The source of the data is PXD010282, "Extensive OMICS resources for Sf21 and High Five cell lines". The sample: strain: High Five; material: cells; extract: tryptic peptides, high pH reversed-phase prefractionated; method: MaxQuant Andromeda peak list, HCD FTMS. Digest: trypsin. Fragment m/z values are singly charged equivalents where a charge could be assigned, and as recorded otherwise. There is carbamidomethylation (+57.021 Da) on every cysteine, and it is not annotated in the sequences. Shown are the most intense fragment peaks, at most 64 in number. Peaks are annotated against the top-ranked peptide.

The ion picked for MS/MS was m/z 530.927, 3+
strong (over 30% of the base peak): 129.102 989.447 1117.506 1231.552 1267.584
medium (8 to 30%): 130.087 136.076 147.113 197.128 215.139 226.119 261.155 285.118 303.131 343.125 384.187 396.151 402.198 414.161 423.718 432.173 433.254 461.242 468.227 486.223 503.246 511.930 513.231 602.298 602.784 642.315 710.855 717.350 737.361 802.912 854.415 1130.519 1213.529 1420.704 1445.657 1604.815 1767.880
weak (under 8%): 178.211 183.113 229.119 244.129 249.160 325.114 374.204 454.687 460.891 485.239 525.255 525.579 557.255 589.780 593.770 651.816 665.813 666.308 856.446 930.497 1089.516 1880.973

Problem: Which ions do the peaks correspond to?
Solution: y1-H2O+ = 129.102, y1-NH3+ = 130.087, y1+ = 147.113, a2+ = 183.113, y2-NH3+ = 244.129, y2+ = 261.155, y11+++ = 460.891, b8-H2O++ = 486.223, parent-NH3+++ = 525.255, y9-NH3++ = 557.255, b11++ = 665.813, y6+ = 717.350, b6+ = 737.361, y7+ = 854.415, b8+ = 989.447, a9+ = 1089.516, b9+ = 1117.506, y9+ = 1130.519, b10-H2O+ = 1213.529, b10+ = 1231.552, y10+ = 1267.584

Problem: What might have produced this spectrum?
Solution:
#1 [-17.0265]-QVLHFEHDQNVNK 99%